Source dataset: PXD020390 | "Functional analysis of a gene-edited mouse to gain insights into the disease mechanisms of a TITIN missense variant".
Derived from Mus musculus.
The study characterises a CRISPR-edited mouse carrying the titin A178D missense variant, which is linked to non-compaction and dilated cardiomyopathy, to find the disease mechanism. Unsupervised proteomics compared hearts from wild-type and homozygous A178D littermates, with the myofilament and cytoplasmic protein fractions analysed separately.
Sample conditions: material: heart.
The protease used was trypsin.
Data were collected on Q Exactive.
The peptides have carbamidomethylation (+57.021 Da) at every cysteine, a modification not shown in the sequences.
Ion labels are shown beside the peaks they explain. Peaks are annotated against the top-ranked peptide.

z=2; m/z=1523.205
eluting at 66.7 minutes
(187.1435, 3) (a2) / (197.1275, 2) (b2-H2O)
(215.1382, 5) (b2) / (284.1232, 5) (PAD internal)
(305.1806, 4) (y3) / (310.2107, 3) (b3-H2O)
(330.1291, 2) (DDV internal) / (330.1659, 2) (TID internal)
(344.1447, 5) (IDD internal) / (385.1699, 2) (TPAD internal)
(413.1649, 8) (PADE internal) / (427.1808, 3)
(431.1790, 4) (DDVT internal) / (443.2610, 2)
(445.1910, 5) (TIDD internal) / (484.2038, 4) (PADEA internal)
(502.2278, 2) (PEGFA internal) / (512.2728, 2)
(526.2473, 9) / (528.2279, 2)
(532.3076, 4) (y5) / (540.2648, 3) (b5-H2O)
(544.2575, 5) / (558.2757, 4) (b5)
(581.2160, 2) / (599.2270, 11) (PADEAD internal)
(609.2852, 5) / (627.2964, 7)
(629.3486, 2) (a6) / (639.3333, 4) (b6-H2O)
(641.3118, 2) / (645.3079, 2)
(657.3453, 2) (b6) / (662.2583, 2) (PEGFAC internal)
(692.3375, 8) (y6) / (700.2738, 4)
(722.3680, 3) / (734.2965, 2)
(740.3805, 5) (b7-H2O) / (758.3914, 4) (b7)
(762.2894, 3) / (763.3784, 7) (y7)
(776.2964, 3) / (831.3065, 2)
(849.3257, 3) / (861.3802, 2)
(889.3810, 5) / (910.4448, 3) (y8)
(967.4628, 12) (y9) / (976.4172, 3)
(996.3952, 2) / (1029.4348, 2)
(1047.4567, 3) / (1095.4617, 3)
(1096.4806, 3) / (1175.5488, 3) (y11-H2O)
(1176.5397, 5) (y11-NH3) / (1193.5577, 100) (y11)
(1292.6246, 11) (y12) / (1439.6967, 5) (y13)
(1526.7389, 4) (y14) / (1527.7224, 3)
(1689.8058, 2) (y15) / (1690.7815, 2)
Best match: LTIDDVTPADEADYSFVPEGFACNLSAK
Certainty: 0.99
Mods: only the fixed ones
Molecular formula: C134H201N31O48S
Calculated mass: 3044.3961 Da
Protein match: Myosin-binding protein C, cardiac-type (Mybpc3, O70468)
Location: 597-624
Species: Mus musculus
Measured neutral mass: 3044.395 Da
Residues whose order the peaks leave open: L1-T2, I3-D5, P8-D13, P18-E19, N24-L25, S26-K28